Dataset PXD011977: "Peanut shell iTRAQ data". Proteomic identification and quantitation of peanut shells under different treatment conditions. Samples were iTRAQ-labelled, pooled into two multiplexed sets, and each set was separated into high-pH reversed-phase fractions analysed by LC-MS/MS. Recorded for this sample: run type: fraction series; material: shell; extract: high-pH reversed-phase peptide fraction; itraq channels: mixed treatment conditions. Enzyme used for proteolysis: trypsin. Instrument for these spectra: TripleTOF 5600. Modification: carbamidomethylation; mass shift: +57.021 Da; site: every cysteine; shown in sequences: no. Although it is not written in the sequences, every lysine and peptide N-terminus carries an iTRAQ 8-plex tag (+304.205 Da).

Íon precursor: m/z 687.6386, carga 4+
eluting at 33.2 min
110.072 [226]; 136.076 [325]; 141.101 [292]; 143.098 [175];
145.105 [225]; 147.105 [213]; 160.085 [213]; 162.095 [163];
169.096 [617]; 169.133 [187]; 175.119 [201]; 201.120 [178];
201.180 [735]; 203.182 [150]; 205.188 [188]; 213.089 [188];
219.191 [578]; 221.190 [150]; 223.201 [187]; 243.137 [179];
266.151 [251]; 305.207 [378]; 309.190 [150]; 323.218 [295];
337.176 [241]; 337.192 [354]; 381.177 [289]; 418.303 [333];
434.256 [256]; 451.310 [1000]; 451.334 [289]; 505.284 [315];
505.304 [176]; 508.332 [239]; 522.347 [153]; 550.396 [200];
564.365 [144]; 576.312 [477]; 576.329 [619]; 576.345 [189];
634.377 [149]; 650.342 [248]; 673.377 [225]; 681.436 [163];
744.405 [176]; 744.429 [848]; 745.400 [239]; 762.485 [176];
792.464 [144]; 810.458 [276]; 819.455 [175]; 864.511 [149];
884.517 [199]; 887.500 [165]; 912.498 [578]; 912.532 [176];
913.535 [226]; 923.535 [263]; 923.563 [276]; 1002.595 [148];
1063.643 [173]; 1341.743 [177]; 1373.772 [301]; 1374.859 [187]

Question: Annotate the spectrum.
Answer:
- 451.310: y1 +K
- 550.396: y2 +V
- 681.436: y3 +M
- 810.458: y4 +E
- 923.563: y5 +L
- 434.256: b1 +E
- 505.284: b2 +A
- 576.329: b3 +A
- 673.377: b4 +P
- 744.429: b5 +A
- 912.498: b7 +PA
- 792.464: y4-H2O
- 884.517: a7
- 266.151: internal-PAP
- 381.177: internal-PAPD

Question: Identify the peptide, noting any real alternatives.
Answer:
#1 EAAPAPAPAPAPAPDPVLEMVK: very high

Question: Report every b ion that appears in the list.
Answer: b1, b2, b3, b4, b5 and b7.

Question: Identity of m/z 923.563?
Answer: That peak, m/z 923.563, is y5: the last 5 residues (LEMVK), charge 1+.

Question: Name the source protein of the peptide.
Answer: HMA domain-containing protein (Ahy_A04g018096, A0A445DCX3), residues 136 to 157.